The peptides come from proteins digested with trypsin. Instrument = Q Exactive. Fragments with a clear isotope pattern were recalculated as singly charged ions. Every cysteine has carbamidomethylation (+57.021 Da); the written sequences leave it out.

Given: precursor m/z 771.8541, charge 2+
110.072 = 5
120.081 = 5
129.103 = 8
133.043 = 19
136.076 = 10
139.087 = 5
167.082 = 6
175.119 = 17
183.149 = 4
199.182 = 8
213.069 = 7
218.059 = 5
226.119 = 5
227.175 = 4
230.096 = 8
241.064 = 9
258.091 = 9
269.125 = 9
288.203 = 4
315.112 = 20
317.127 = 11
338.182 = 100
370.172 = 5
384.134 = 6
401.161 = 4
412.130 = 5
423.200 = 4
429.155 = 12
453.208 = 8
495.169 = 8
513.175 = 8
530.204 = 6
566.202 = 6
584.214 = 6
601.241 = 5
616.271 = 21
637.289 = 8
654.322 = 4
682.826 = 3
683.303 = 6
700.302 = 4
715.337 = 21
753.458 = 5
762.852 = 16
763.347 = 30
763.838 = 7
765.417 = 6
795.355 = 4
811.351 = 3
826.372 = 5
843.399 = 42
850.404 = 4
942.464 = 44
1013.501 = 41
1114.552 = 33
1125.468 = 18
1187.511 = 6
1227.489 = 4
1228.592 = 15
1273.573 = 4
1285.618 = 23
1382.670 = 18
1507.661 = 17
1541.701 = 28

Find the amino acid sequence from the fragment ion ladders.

Neutral mass 1541.694 Da (precursor m/z 771.8541, 2+).

y ions in order from the C-terminus, measured from water plus a proton (19.018):
y1 175.119: +156.101 = R
y2 338.182: +163.063 = Y
y3 453.208: +115.026 = D
y4 616.271: +163.063 = Y
y5 715.337: +99.066 = V
y6 843.399: +128.062 = Q
y7 942.464: +99.065 = V
y8 1013.501: +71.037 = A
y9 1114.552: +101.051 = T
y10 1228.592: +114.040 = N
y11 1285.618: +57.026 = G
y12 1382.670: +97.052 = P
From the last y ion up to MH+: 160.03 = C(+57.02)

Series: b; read from: N-terminus; start: a proton (1.007):
b2 258.091: +257.084 = a gap that may be C(+57.02) + P, or E + Q (this step gives no order)
b3 315.112: +57.021 = G
b4 429.155: +114.043 = N
b5 530.204: +101.049 = T
b6 601.241: +71.037 = A
b7 700.302: +99.061 = V

The matched peptide reads CPGNTAVQVYDYR and has a calculated mass of 1541.693 Da.

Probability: 99%
What each peak is: 338.18 is y2, 942.46 is y7, 843.40 is y6, 1013.50 is y8, 1114.55 is y9, 763.35 is precursor-NH3^2+, 1285.62 is y11, 715.34 is y5, 616.27 is y4, 315.11 is b3, 133.04 is a1, 1382.67 is y12, 175.12 is y1, 762.85 is precursor-H2O^2+, 1228.59 is y10, 429.16 is b4, 136.08 is imm Y, 269.13 is internal-PGN, 258.09 is b2, 453.21 is y3, 513.18 is b5-NH3, 230.10 is a2, 530.20 is b5, 1187.51 is b11-H2O, 584.21 is b6-NH3, 412.13 is b4-NH3, 826.37 is y6-NH3, 601.24 is b6, 370.17 is internal-PGNT, 401.16 is a4, 700.30 is b7, 682.83 is y12-H2O^2+